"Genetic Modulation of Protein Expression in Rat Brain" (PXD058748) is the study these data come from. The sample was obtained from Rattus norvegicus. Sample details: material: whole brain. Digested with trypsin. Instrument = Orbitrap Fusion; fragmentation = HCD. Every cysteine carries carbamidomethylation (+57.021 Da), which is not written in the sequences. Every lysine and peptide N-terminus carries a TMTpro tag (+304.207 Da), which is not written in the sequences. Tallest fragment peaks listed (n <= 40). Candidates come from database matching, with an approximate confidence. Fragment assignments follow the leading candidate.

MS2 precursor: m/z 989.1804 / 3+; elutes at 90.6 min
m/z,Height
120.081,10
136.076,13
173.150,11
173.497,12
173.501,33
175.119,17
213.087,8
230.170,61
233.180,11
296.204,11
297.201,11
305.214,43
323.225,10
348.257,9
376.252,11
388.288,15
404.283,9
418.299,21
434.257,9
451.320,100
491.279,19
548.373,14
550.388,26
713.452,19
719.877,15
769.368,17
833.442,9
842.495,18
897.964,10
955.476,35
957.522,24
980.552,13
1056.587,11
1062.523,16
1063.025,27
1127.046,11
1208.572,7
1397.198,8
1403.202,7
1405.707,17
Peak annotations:
136.076	imm Y
305.214	tag ion
348.257	a1
376.252	b1
451.320	y1
491.279	b2
550.388	y2
713.452	y3
719.877	b10^2
769.368	b4
833.442	b12^2
842.495	y4
897.964	b13^2
955.476	b14^2
957.522	y5
1056.587	y6
1062.523	b16^2
1063.025	b16^2 13C
1127.046	b17^2
1208.572	b18^2
Top candidate: ADYDRETLLGVQEDVDEYVK (very strong)
Mods: only the fixed ones
Precursor mass error: -0.7 ppm
Explained intensity: 59%
Backbone bonds with an ion: 12 of 19
Source protein: Reticulocalbin-2 (Rcn2, Q62703)
Observed mass: 2964.519 Da
Order not shown by the fragments: Y3-D4, R5-G10, V11-Q12